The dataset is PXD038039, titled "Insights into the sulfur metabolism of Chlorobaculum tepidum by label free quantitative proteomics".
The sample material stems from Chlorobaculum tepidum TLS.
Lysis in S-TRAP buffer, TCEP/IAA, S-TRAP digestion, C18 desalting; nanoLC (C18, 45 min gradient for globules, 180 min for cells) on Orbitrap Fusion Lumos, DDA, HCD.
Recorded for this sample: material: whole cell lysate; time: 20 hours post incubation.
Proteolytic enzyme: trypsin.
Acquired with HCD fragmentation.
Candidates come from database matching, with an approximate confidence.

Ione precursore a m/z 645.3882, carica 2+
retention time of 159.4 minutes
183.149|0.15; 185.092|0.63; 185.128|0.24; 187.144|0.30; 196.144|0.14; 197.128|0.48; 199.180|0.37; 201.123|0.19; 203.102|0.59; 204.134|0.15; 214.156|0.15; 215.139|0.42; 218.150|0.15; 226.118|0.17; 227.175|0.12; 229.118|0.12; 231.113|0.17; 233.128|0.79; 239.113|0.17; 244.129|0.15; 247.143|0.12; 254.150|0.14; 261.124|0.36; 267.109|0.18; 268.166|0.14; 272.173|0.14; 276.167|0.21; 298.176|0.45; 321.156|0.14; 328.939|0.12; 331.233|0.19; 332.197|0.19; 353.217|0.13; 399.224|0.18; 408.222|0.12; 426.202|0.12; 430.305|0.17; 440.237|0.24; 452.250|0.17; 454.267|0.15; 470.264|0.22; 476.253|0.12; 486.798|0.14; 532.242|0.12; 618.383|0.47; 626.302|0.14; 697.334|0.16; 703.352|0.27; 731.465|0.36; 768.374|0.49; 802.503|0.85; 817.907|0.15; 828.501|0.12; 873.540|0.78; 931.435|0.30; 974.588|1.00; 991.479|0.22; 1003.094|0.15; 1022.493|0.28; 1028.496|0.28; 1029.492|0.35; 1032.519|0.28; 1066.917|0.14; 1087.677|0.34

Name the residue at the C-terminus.
It is lysine (K).

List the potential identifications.
TTLTAAITSVLAK
P(correct): 0.99

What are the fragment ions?
185.092 is b2-H2O+, 201.123 is y2-NH3+, 203.102 is b2+, 218.150 is y2+, 226.118 is internal TAA-H2O, 244.129 is internal TAA, 298.176 is b3-H2O+, 331.233 is y3+, 399.224 is b4-H2O+, 430.305 is y4+, 470.264 is b5-H2O+, 618.383 is y6+, 731.465 is y7+, 802.503 is y8+, 873.540 is y9+, 974.588 is y10+, 1087.677 is y11+

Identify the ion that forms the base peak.
m/z 974.588 corresponds to y10+, i.e. the last 10 residues (TAAITSVLAK), charge 1+.

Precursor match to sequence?
Error in ppm: +1.3 (calculated m/z 645.3874).

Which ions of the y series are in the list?
y2, y3, y4, y6, y7, y8, y9, y10 and y11.